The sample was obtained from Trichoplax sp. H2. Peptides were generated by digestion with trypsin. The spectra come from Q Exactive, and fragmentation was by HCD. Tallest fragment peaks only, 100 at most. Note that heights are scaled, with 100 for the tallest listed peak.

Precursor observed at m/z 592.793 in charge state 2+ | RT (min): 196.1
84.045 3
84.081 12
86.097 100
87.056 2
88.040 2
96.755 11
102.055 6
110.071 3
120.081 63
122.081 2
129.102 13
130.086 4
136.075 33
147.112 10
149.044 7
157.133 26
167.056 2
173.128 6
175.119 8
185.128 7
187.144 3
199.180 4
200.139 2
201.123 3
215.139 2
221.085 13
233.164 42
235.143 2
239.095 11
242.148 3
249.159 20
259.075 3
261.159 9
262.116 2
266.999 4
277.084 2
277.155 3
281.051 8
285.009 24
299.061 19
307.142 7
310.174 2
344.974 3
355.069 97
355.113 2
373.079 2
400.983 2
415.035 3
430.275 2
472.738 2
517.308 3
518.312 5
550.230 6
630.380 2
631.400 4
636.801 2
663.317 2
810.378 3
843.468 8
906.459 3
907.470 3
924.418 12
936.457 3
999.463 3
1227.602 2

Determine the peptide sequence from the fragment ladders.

From precursor m/z 592.793 and charge 2+, the neutral mass comes to 1183.571 Da.

y series read C-terminus first; origin at water plus a proton (19.018):
y1 147.112: +128.094 = K
y2 307.142: +160.030 = C(+57.02)
y4 550.230: +243.088 = a gap that could be D + Q, or E + N, or G + W
y5 663.317: +113.087 = L/I
y6 810.378: +147.061 = F
y? 924.418: +114.040 = possibly N, or G + G
Remaining mass between the last y ion and MH+: 260.16 = a gap that could be F + L/I

What the steps support is {260.16}{114.040}FL{243.088}C(+57.02)K; they leave the rest open. Leu and Ile weigh the same, so both are written L.

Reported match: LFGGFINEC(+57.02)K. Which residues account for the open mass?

LF accounts for the 260.16 gap (calc. 260.152).
GG accounts for the 114.040 gap (calc. 114.043).
NE accounts for the 243.088 gap (calc. 243.086).
Calculated mass 1183.570 Da; observed 1183.571 Da.

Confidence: 0.99
Identified fragments:
  147.112 y1
  307.142 y2
  550.230 y4
  663.317 y5
  810.378 y6
  924.418 y8
  261.159 b2
  129.102 y1-18
  130.086 y1-17
  233.164 a2
  262.116 internal FGG
  84.045 imm. E-18
  84.081 imm. K-17
  86.097 imm. L/I
  87.056 imm. N
  102.055 imm. E
  120.081 imm. F